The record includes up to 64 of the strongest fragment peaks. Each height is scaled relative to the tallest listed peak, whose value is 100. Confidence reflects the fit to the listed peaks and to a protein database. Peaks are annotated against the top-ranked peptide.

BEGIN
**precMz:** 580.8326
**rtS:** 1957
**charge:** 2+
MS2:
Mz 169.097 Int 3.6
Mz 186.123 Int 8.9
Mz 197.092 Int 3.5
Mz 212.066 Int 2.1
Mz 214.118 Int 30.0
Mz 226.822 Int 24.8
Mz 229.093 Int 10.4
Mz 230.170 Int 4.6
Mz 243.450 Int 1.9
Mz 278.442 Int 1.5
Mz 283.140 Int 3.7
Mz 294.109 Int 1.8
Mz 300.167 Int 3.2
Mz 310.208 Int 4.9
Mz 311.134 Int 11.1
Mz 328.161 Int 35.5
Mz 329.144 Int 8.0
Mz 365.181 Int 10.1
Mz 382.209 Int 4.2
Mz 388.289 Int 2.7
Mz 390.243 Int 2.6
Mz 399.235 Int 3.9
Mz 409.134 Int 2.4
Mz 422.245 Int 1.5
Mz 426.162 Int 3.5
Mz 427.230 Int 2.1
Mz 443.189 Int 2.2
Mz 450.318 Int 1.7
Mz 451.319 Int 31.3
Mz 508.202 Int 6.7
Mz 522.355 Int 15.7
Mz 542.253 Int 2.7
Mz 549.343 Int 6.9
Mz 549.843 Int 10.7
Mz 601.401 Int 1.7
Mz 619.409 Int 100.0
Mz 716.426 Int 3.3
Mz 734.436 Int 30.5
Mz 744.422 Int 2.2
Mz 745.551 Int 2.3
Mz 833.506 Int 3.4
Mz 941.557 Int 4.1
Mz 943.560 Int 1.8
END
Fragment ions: y1 (451.319), y2 (522.355), y3 (619.409), y4 (734.436), y5 (833.506), b2 (214.118), b3 (328.161), b4 (427.230), b5 (542.253), y3-H2O (601.401), y4-H2O (716.426), b2-NH3 (197.092), b3-NH3 (311.134), a2 (186.123), a3 (300.167), a4 (399.235), internal-PA (169.097), internal-NN (229.093), internal-NVD (329.144), internal-NNVD (443.189)
Sequences that fit:
- VNNVDPAK(tmtpro) | 99%
Theoretical neutral mass: 1159.6522 Da | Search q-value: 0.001

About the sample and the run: The digestion used trypsin. Which instrument? Orbitrap Fusion Lumos.